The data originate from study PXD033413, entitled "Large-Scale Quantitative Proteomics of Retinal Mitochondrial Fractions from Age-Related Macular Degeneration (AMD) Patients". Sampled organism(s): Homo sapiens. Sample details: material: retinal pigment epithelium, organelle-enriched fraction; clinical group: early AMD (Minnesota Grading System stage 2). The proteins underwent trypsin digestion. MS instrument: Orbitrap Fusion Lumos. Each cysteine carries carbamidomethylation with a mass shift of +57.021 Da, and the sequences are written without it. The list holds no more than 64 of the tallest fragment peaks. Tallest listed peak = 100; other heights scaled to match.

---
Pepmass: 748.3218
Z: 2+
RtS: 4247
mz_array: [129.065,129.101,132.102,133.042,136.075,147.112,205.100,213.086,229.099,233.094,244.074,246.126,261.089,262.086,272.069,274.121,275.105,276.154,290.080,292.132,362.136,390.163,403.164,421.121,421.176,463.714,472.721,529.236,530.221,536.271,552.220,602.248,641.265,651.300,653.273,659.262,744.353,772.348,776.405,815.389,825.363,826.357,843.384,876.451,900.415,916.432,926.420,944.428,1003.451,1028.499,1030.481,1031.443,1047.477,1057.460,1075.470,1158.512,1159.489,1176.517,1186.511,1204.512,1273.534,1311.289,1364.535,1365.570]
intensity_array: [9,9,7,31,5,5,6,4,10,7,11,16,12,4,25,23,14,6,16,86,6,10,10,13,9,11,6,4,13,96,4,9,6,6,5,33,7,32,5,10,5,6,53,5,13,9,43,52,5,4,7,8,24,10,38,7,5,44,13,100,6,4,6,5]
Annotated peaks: 132.102 (y1), 133.042 (imm C(cam)), 205.100 (internal-TM-CO), 233.094 (internal-TM), 261.089 (internal-ME), 262.086 (internal-EC-CO), 272.069 (internal-EC-H2O), 274.121 (y2-H2O), 290.080 (internal-EC), 292.132 (y2), 362.136 (internal-TME), 403.164 (y3-H2O), 421.121 (internal-MEC), 421.176 (y3), 463.714 (b8-H2O++), 472.721 (b8++), 529.236 (b9-H2O++), 530.221 (b4), 552.220 (y4), 653.273 (y5), 659.262 (b5), 744.353 (a6), 772.348 (b6), 815.389 (a7), 825.363 (b7-H2O), 826.357 (b7-NH3), 843.384 (b7), 916.432 (a8), 926.420 (b8-H2O), 944.428 (b8), 1047.477 (a9), 1057.460 (b9-H2O), 1075.470 (b9), 1176.517 (a10), 1186.511 (b10-H2O), 1204.512 (b10), 1364.535 (b11)
Best match: EREDEIATMECI (0.99)
PTMs: only the fixed ones; Backbone bonds with an ion: 8 of 11; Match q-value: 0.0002; Protein match: 4-trimethylaminobutyraldehyde dehydrogenase (ALDH9A1, P49189); Taxon: Homo sapiens; Specificity: one end was not made by the enzyme